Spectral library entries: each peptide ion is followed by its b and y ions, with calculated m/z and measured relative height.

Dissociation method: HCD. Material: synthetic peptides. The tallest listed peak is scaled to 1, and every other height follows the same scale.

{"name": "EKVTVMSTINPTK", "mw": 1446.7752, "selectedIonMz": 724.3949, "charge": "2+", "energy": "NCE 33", "peak_list": [[345.213, 1.00, "y3"], [760.420, 0.70, "y7"], [258.145, 0.53, "b2"], [147.113, 0.38, "y1"], [459.256, 0.37, "y4"], [673.388, 0.26, "y6"], [248.160, 0.14, "y2"]]}

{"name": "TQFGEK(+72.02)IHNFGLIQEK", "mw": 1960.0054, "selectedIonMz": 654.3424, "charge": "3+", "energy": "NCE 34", "peak_list": [[230.114, 1.00, "b2"], [866.457, 0.54, "y14++"], [1085.574, 0.50, "y9"], [792.923, 0.32, "y13++"], [147.113, 0.31, "y1"], [948.515, 0.30, "y8"], [404.214, 0.22, "y3"], [834.472, 0.22, "y7"], [687.404, 0.21, "y6"], [276.155, 0.21, "y2"], [517.298, 0.14, "y4"], [1198.658, 0.14, "y10"], [543.291, 0.12, "y9++"], [699.891, 0.11, "y11++"], [764.412, 0.08, "y12++"], [630.382, 0.05, "y5"], [259.153, 0.04, "y4++"], [930.486, 0.03, "y15++"], [599.833, 0.03, "y10++"], [377.182, 0.03, "b3"]]}

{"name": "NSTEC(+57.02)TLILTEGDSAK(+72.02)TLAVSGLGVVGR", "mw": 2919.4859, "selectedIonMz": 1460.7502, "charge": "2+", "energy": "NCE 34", "peak_list": [[744.436, 1.00, "y8"], [175.119, 0.85, "y1"], [1658.907, 0.74, "y17"], [843.505, 0.61, "y9"], [1128.674, 0.54, "y12"], [914.542, 0.48, "y10"], [1486.859, 0.48, "y15"], [657.404, 0.43, "y7"], [1027.626, 0.42, "y11"], [1888.997, 0.42, "y19"], [232.140, 0.38, "y2"], [1328.790, 0.29, "y13"], [487.299, 0.24, "y5"], [1787.950, 0.23, "y18"], [331.209, 0.21, "y3"], [1601.886, 0.18, "y16"], [432.173, 0.16, "b4"]]}

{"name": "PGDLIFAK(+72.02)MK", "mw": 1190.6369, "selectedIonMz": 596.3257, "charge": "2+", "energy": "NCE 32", "peak_list": [[270.108, 1.00, "b3"], [1094.591, 0.73, "y9"], [147.113, 0.72, "y1"], [383.193, 0.72, "b4"], [696.375, 0.62, "y5"], [549.307, 0.46, "y4"], [809.459, 0.39, "y6"], [155.081, 0.33, "b2"], [278.153, 0.29, "y2"], [496.277, 0.26, "b5"], [914.498, 0.16, "b8"], [1037.570, 0.14, "y8"], [478.269, 0.12, "y3"], [1045.539, 0.07, "b9"], [922.543, 0.01, "y7"], [348.691, 0.01, "y5++"]]}

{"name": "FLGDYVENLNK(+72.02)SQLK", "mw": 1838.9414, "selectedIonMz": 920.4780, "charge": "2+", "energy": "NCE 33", "peak_list": [[1051.510, 1.00, "b9"], [147.113, 0.20, "y1"], [1145.616, 0.17, "y9"], [789.446, 0.08, "y6"], [1244.684, 0.08, "y10"], [1016.573, 0.07, "y8"], [1579.796, 0.06, "y13"], [261.160, 0.06, "b2"], [475.287, 0.05, "y4"], [902.531, 0.04, "y7"], [1407.748, 0.04, "y11"], [433.208, 0.03, "b4"], [790.402, 0.03, "y13++"], [388.255, 0.03, "y3"], [260.197, 0.03, "y2"], [675.404, 0.03, "y5"], [318.181, 0.02, "b3"]]}

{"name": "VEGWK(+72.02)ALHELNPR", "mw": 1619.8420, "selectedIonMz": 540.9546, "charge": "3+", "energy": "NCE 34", "peak_list": [[949.521, 1.00, "y8"], [765.400, 0.98, "y6"], [696.873, 0.80, "y11++"], [575.322, 0.65, "y9++"], [878.484, 0.64, "y7"], [628.341, 0.52, "y5"], [229.118, 0.48, "b2"], [761.394, 0.32, "y12++"], [499.299, 0.28, "y4"], [1149.637, 0.28, "y9"], [272.172, 0.26, "y2"], [383.204, 0.25, "y6++"], [475.264, 0.22, "y8++"], [175.119, 0.21, "y1"], [386.215, 0.18, "y3"], [668.362, 0.14, "y10++"], [439.746, 0.08, "y7++"], [286.140, 0.07, "b3"], [1122.558, 0.05, "b9"]]}

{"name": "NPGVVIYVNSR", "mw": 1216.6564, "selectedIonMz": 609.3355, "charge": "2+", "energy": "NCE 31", "peak_list": [[850.478, 1.00, "y7"], [751.410, 0.79, "y6"], [638.326, 0.53, "y5"], [212.103, 0.49, "b2"], [269.124, 0.42, "b3"], [1006.568, 0.28, "y9"], [949.547, 0.23, "y8"], [175.119, 0.21, "y1"], [368.193, 0.18, "b4"], [475.262, 0.16, "y4"], [376.194, 0.11, "y3"], [552.314, 0.11, "y10++"], [467.261, 0.09, "b5"], [262.151, 0.03, "y2"], [580.345, 0.01, "b6"], [842.477, 0.01, "b8"], [1103.621, 0.01, "y10"], [319.666, 0.01, "y5++"], [425.743, 0.01, "y7++"]]}

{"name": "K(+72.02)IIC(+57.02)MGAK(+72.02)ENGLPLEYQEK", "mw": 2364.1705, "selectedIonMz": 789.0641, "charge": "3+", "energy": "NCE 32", "peak_list": [[846.421, 1.00, "b7"], [906.457, 0.08, "y7"], [147.113, 0.03, "y1"], [276.155, 0.03, "y2"], [453.732, 0.03, "y7++"], [314.207, 0.02, "b2"], [404.214, 0.02, "y3"], [696.320, 0.01, "y5"], [567.277, 0.01, "y4"], [1190.605, 0.01, "y10"], [1076.562, 0.01, "y9"], [427.292, 0.01, "b3"], [284.142, 0.01, "y4++"], [775.384, 0.01, "b6"], [809.404, 0.01, "y6"], [587.322, 0.01, "b4"], [778.894, 0.01, "b13++"], [969.950, 0.01, "y16++"], [1046.537, 0.01, "b8"]]}

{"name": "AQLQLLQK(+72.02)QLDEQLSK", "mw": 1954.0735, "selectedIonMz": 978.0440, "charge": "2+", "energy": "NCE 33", "peak_list": [[200.103, 1.00, "b2"], [1401.758, 0.53, "y11"], [313.187, 0.52, "b3"], [1160.616, 0.50, "y9"], [1288.674, 0.33, "y10"], [441.246, 0.29, "b4"], [960.500, 0.29, "y8"], [719.357, 0.27, "y6"], [1514.842, 0.27, "y12"], [832.441, 0.25, "y7"], [234.145, 0.24, "y2"], [604.330, 0.24, "y5"], [554.330, 0.21, "b5"], [347.229, 0.17, "y3"], [475.287, 0.16, "y4"], [147.113, 0.11, "y1"], [667.414, 0.08, "b6"], [1642.901, 0.06, "y13"], [995.588, 0.05, "b8"], [1755.985, 0.05, "y14"], [795.472, 0.02, "b7"]]}

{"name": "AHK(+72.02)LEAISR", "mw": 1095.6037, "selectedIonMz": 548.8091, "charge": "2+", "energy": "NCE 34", "peak_list": [[888.515, 1.00, "y7"], [209.103, 0.72, "b2"], [688.399, 0.67, "y6"], [513.291, 0.43, "y8++"], [409.219, 0.35, "b3"], [575.315, 0.23, "y5"], [446.272, 0.18, "y4"], [175.119, 0.16, "y1"], [262.151, 0.04, "y2"], [522.303, 0.03, "b4"], [651.346, 0.03, "b5"], [375.235, 0.03, "y3"]]}

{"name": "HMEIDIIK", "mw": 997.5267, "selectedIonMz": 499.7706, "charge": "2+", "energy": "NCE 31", "peak_list": [[147.113, 1.00, "y1"], [626.260, 0.61, "b5"], [739.344, 0.59, "b6"], [269.107, 0.43, "b2"], [730.435, 0.37, "y6"], [260.197, 0.36, "y2"], [861.475, 0.25, "y7"], [373.281, 0.14, "y3"], [852.428, 0.11, "b7"], [398.149, 0.06, "b3"], [601.392, 0.06, "y5"], [511.233, 0.05, "b4"], [431.241, 0.04, "y7++"]]}

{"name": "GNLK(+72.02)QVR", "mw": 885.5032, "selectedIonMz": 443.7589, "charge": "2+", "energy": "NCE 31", "peak_list": [[402.246, 1.00, "y3"], [602.362, 0.89, "y4"], [172.072, 0.65, "b2"], [715.446, 0.53, "y5"], [175.119, 0.47, "y1"], [274.187, 0.33, "y2"], [358.227, 0.24, "y5++"], [285.156, 0.23, "b3"], [301.685, 0.06, "y4++"], [485.272, 0.02, "b4"], [415.248, 0.02, "y6++"], [712.399, 0.02, "b6"]]}

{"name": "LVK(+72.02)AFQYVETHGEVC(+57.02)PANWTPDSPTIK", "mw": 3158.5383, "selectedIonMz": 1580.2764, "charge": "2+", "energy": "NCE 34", "peak_list": [[757.409, 1.00, "y7"], [545.329, 0.71, "y5"], [458.297, 0.63, "y4"], [413.276, 0.52, "b3"], [484.313, 0.30, "b4"], [858.457, 0.24, "y8"], [260.197, 0.23, "y2"], [1326.669, 0.21, "y12"], [147.113, 0.11, "y1"]]}